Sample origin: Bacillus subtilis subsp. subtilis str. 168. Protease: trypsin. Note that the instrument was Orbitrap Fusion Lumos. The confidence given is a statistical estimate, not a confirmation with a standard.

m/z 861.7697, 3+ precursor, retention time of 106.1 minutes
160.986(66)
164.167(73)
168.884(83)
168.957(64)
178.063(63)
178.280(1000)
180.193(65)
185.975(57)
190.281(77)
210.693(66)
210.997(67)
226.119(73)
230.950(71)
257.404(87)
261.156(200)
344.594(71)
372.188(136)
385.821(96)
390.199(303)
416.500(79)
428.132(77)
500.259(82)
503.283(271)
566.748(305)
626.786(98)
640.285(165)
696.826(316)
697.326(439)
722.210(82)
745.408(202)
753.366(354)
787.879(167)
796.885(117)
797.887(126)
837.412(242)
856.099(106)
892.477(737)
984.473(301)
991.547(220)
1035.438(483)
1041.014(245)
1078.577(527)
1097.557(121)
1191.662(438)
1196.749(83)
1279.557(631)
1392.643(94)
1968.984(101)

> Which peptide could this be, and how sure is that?
RYQELDDDPFILSVFELLENK
Confidence in the match: almost certain, 99%

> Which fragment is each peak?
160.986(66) [?]
164.167(73) [?]
168.884(83) [?]
168.957(64) [?]
178.063(63) [?]
178.280(1000) [?]
180.193(65) [?]
185.975(57) [?]
190.281(77) [?]
210.693(66) [?]
210.997(67) [?]
226.119(73) [?]
230.950(71) [?]
257.404(87) [?]
261.156(200) [y2]
344.594(71) [?]
372.188(136) [y3-H2O]
385.821(96) [?]
390.199(303) [y3]
416.500(79) [?]
428.132(77) [?]
500.259(82) [?]
503.283(271) [y4]
566.748(305) [b9^2]
626.786(98) [?]
640.285(165) [b10^2]
696.826(316) [b11^2]
697.326(439) [b11^2 M+1]
722.210(82) [?]
745.408(202) [y6]
753.366(354) [b12^2]
787.879(167) [b13-H2O^2]
796.885(117) [b13^2]
797.887(126) [?]
837.412(242) [b14-H2O^2]
856.099(106) [prec-NH3^3]
892.477(737) [y7]
984.473(301) [b16^2]
991.547(220) [y8]
1035.438(483) [b8]
1041.014(245) [b17^2]
1078.577(527) [y9]
1097.557(121) [b18^2]
1191.662(438) [y10]
1196.749(83) [?]
1279.557(631) [b10]
1392.643(94) [b11]
1968.984(101) [?]